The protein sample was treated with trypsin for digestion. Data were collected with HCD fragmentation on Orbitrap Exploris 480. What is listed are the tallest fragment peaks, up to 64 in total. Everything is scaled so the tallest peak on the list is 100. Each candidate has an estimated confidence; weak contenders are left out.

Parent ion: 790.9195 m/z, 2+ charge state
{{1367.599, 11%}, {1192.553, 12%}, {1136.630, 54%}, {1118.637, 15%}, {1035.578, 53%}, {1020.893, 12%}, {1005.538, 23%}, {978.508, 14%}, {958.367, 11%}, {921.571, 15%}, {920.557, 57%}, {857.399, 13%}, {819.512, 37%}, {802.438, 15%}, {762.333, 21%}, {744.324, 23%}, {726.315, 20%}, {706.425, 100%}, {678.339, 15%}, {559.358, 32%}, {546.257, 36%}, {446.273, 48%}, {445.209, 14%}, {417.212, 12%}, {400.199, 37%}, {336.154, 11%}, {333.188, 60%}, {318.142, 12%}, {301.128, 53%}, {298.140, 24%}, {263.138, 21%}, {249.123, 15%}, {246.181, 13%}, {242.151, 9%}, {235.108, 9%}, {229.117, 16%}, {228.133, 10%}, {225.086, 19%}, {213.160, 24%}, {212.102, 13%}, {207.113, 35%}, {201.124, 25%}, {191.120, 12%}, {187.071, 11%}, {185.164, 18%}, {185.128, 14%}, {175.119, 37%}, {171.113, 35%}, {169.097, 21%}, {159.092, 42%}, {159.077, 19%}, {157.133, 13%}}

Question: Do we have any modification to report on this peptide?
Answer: Yes (cyclisation to pyroglutamate on the N-terminus).

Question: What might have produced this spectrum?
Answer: (pyro)-QVSFTDTIFIIGTR [0.99]

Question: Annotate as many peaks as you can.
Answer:
mz,ion
159.077,int GT
171.113,int IG
175.119,y1
207.113,int SF-CO
235.108,int SF
249.123,int FT
298.140,b3
333.188,y3
336.154,int SFT
417.212,a4
445.209,b4
446.273,y4
546.257,b5
559.358,y5
706.425,y6
744.324,b7-H2O
762.333,b7
819.512,y7
857.399,b8-H2O
920.557,y8
1035.578,y9
1136.630,y10